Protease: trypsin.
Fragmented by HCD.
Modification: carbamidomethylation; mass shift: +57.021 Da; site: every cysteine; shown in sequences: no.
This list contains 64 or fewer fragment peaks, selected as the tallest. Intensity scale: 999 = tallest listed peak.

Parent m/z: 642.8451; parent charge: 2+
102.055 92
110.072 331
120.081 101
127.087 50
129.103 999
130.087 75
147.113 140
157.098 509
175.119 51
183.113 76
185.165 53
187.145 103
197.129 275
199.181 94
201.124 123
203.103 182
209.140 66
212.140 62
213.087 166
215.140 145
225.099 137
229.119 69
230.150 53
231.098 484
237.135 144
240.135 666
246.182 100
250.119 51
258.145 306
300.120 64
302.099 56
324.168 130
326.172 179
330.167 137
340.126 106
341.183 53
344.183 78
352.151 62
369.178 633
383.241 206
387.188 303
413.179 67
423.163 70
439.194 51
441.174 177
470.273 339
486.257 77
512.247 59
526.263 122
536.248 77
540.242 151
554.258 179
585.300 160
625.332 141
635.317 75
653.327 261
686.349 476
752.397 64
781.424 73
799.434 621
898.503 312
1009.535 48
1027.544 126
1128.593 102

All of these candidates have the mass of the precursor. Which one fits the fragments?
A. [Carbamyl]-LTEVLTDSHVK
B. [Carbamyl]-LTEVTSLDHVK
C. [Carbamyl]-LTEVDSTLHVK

A, i.e. [Carbamyl]-LTEVLTDSHVK.

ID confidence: 99%
What each peak is: {"E immonium": 102.055, "H immonium": 110.072, "a1": 129.103, "y1-17": 130.087, "y1": 147.113, "b1": 157.098, "int. LT-28": 187.145, "int. LT-18": 197.129, "int. EV-28": 201.124, "int. TE-28": 203.103, "int. HV-28": 209.140, "int. TE-18": 213.087, "int. LT": 215.140, "int. SH": 225.099, "int. EV": 229.119, "a2": 230.150, "int. TE": 231.098, "int. HV": 237.135, "b2-18": 240.135, "y2": 246.182, "b2": 258.145, "int. SHV": 324.168, "int. TEV": 330.167, "int. DSH": 340.126, "b3-18": 369.178, "y3": 383.241, "b3": 387.188, "int. DSHV": 439.194, "int. TDSH": 441.174, "y4": 470.273, "b4": 486.257, "y5": 585.300, "y6": 686.349, "y7-18": 781.424, "y7": 799.434, "y8": 898.503, "y9-18": 1009.535, "y9": 1027.544, "y10": 1128.593}